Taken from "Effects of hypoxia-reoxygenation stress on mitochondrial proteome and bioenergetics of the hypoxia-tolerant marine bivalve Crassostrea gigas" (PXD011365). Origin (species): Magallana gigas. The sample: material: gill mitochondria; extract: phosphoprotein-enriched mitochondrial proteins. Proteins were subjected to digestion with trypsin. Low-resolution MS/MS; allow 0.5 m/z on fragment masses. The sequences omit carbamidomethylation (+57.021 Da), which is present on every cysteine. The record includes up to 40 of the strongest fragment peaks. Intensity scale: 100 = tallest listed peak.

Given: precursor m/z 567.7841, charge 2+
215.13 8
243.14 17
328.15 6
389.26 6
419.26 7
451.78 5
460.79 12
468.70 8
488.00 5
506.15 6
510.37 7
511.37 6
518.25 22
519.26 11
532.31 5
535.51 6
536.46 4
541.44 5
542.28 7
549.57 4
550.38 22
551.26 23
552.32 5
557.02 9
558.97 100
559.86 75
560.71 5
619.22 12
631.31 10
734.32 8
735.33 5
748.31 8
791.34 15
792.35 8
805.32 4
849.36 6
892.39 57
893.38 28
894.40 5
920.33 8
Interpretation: IESADTVANSK
P(correct): 99%
Lower-ranked matches: none
Share of listed intensity explained: 46% | Bond coverage: 6 of 10 | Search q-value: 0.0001 | Order not shown by the fragments: I1-E2, A8-K11
Fragment annotation: 419.26 -> y4, 518.25 -> y5, 619.22 -> y6, 734.32 -> y7, 805.32 -> y8, 892.39 -> y9, 243.14 -> b2, 215.13 -> a2, 558.97 -> p-H2O^2, 893.38 -> y9+i